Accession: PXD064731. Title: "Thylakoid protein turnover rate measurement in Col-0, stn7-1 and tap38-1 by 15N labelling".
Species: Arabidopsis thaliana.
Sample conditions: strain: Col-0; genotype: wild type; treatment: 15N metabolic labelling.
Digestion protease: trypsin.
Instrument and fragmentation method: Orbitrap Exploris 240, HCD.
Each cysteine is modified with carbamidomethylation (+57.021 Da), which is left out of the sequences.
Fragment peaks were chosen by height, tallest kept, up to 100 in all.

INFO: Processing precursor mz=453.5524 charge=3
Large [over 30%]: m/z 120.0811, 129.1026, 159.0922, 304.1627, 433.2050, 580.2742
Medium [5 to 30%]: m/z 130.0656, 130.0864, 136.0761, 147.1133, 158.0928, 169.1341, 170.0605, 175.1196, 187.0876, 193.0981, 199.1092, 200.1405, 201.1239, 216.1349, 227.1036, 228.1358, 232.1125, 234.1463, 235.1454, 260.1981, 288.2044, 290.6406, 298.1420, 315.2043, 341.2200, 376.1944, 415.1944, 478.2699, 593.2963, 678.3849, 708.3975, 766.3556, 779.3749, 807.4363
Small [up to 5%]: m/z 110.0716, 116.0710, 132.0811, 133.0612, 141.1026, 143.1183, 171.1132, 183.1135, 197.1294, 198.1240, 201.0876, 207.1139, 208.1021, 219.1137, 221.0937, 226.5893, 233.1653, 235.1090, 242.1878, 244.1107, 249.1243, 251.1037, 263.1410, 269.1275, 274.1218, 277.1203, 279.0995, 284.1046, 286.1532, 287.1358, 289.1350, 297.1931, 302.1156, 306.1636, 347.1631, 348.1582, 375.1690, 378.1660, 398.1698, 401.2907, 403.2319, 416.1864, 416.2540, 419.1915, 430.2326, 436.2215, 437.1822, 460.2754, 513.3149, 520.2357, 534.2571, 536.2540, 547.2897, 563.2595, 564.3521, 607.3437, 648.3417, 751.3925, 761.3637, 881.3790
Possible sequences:
#1 SKVYDWFEER 99%
Modifications: none
Calculated mass: 1357.6303 Da
Precursor mass error: +3.8 ppm
Precursor neutral mass: 1357.635 Da
Residues the ladder does not order: S1-K2
Fragment ions:
175.1196 y1
304.1627 y2
433.2050 y3
580.2742 y4
290.6406 y4^2
766.3556 y5
881.3790 y6
216.1349 b2
315.2043 b3
478.2699 b4
593.2963 b5
779.3749 b6
158.0928 y1-NH3
286.1532 y2-H2O
287.1358 y2-NH3
415.1944 y3-H2O
208.1021 y3-H2O^2
375.1690 y5-NH3^2
563.2595 y8-H2O^2
198.1240 b2-H2O
199.1092 b2-NH3
297.1931 b3-H2O
761.3637 b6-H2O
235.1454 internal-VY-CO
249.1243 internal-FE-CO
251.1037 internal-YD-CO
263.1410 internal-VY
274.1218 internal-DW-CO
277.1203 internal-FE
279.0995 internal-YD
302.1156 internal-DW
378.1660 internal-VYD
120.0811 imm(F)
136.0761 imm(Y)
159.0922 imm(W)